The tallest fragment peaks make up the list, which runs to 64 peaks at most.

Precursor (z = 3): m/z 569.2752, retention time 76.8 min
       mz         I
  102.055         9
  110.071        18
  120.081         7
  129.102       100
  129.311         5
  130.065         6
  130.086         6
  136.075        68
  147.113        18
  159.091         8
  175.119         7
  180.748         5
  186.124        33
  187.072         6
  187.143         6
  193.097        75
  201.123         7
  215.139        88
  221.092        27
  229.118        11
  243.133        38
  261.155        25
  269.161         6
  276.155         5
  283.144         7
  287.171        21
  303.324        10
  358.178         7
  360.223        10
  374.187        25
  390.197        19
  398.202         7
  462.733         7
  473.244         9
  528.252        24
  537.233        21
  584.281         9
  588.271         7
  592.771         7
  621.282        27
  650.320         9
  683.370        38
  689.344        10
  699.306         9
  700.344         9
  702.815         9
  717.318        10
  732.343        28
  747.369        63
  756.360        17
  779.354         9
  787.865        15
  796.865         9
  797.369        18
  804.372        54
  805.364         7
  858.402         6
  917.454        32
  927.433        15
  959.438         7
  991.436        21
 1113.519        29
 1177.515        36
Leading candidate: IETGKWDEPLM[Oxidation]NEK - 0.99
PTMs: oxidation on M11 | Calculated monoisotopic mass: 1704.8029 Da | Precursor mass error: +0.5 ppm | Cleavages seen: 10 of 13 | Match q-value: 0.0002 | Neutral mass: 1704.804 Da
Fragment ions:
y1	147.11
y2	276.16
y3	390.20
y4	537.23
y5	650.32
y6	747.37
y6^2	374.19
y8	991.44
y9	1177.52
y12^2	732.34
y13^2	796.87
b2	243.13
b8	959.44
y1-H2O	129.10
y1-NH3	130.09
y6-CH4SO	683.37
y7-H2O	858.40
y8-CH4SO	927.43
y9-CH4SO	1113.52
y12-CH4SO^2	700.34
y13-H2O^2	787.87
a2	215.14
int. TGK-H2O	269.16
int. TGK	287.17
int. PLM[Oxidation]	358.18
imm(E)	102.06
imm(W)	159.09

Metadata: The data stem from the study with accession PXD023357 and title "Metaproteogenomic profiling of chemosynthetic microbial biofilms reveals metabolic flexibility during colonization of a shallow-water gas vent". Sample details: organism: microbial mat metagenome (Epsilon- and Gammaproteobacteria); material: filamentous microbial biofilm; setting: shallow-water marine gas vent, about 3 m depth; extract: total protein, Laemmli buffer and urea, in-gel trypsin digest; method: label-free nanoLC-MS/MS, C18, Q Exactive HF, data-dependent acquisition. The proteins had been digested by trypsin.